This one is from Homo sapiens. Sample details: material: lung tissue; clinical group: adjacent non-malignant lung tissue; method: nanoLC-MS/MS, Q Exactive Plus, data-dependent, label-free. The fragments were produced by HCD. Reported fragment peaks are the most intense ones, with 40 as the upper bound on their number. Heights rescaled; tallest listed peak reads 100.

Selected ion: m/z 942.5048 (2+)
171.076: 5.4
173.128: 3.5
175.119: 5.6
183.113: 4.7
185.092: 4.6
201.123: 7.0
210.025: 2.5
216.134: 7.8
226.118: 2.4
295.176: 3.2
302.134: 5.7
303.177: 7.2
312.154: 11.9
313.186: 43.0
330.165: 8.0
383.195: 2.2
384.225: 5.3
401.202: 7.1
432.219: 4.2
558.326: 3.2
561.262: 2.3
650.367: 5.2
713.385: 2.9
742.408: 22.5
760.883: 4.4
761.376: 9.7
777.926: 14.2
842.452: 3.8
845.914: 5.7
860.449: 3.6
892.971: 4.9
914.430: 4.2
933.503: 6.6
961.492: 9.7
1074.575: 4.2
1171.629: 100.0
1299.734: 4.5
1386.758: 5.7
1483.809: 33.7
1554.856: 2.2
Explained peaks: a2 173.128 | y1 175.119 | b2-H2O 183.113 | int. PS 185.092 | b2 201.123 | int. SK 216.134 | int. PSK-H2O 295.176 | int. TEA 302.134 | y2 303.177 | b3-H2O 312.154 | int. PSK 313.186 | b3 330.165 | b4-H2O 383.195 | int. APSK 384.225 | b4 401.202 | y3 432.219 | y4 561.262 | y11²⁺ 650.367 | b7 713.385 | y13²⁺ 742.408 | y6 761.376 | y14²⁺ 777.926 | y15²⁺ 842.452 | y7 860.449 | y16²⁺ 892.971 | parent-H2O²⁺ 933.503 | y8 961.492 | y9 1074.575 | y10 1171.629 | y11 1299.734 | y12 1386.758 | y13 1483.809 | y14 1554.856
Peptide call: VTEAPSKPITVTVEEQR (confidence 0.99)
Modifications: none
Chemical formula: C81H138N22O29
Error: -2.6 ppm
Explained intensity: 93%
Backbone bonds with an ion: 15 of 16
Protein: Basement membrane-specific heparan sulfate proteoglycan core protein (HSPG2, P98160)
Protein positions: 1763-1779
Taxon: Homo sapiens
Residues whose order the peaks leave open: T12-V13